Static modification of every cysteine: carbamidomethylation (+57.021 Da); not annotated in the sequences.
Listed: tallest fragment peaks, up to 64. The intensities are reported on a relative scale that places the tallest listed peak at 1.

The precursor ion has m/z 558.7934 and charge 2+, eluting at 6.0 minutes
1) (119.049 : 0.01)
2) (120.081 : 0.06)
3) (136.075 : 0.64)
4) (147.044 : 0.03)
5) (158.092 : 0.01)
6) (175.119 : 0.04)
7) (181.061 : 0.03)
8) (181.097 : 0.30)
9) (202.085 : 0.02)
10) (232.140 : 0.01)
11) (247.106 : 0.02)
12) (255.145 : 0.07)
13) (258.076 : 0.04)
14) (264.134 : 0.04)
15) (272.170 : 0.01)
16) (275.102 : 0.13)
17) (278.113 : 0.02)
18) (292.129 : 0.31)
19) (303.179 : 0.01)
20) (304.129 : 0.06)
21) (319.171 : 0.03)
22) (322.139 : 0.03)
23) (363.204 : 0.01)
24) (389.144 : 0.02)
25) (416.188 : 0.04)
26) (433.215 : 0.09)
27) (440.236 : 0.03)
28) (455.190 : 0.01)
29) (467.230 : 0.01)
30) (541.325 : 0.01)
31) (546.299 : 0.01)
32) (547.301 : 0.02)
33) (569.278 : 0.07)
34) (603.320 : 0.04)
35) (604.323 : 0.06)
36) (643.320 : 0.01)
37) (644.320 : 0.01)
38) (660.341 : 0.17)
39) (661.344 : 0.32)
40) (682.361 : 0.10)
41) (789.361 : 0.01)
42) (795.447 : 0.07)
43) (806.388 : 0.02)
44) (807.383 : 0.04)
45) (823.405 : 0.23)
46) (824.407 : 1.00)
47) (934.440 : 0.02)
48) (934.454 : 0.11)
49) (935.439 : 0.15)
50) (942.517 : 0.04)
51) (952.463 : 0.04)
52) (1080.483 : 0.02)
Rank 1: SSFLIEHQR
Conf.: 90%
Lower-ranked matches: nothing close
Molecular formula: C49H77N15O15 | Cleavages seen: 7 of 8 | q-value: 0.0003 | Neutral mass: 1115.572 Da | Order not shown by the fragments: none
Ion assignments: immonium F (120.08) | y1-NH3 (158.09) | y1 (175.12) | y2 (303.18) | b3-H2O (304.13) | b3 (322.14) | y3 (440.24) | y4 (569.28) | y5 (682.36) | y6 (795.45) | y7 (942.52)

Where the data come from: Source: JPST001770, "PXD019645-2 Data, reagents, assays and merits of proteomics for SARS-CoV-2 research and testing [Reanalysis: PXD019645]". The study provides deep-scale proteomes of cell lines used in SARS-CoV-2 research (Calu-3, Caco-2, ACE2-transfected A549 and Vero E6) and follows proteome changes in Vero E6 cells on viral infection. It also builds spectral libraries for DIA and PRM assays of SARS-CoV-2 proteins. Digestion was done with trypsin. Measured on Orbitrap Fusion Lumos.